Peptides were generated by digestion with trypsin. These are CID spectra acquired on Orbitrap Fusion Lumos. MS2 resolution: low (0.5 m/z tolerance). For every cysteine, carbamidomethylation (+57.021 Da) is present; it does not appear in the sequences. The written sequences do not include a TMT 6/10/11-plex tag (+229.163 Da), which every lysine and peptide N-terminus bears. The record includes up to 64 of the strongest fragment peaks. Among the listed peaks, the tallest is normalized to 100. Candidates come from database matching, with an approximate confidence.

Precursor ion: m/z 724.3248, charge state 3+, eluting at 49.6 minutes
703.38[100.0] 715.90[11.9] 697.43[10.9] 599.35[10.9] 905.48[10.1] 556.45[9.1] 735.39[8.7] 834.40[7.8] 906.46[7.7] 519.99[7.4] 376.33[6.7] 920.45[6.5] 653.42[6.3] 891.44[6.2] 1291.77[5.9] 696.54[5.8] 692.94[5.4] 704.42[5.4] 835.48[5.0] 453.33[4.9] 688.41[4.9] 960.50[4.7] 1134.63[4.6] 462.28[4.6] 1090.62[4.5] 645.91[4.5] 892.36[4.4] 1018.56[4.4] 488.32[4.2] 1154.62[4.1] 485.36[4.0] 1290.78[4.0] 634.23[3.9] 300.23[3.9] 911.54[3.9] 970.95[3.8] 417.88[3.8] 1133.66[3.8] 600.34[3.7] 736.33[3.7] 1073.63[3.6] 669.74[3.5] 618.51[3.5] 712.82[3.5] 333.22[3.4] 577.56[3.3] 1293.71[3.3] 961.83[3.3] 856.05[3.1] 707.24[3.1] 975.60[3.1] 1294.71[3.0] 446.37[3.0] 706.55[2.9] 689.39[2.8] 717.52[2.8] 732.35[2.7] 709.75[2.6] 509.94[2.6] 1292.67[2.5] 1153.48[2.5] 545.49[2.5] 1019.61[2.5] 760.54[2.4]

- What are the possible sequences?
  ESCEVALDM(+15.99)YEHETGR [near certain]

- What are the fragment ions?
  333.22 y3, 462.28 y4, 599.35 y5, 300.23 y5++, 891.44 y7, 1153.48 y9, 735.39 b4, 834.40 b5, 905.48 b6, 1018.56 b7, 1133.66 b8, 600.34 y5 13C, 736.33 b4 13C, 835.48 b5 13C, 892.36 y7 13C, 1019.61 b7 13C

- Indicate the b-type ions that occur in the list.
  b4, b5, b6, b7 and b8.

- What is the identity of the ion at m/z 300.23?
  m/z 300.23 corresponds to y5++, i.e. the last 5 residues (HETGR), charge 2+.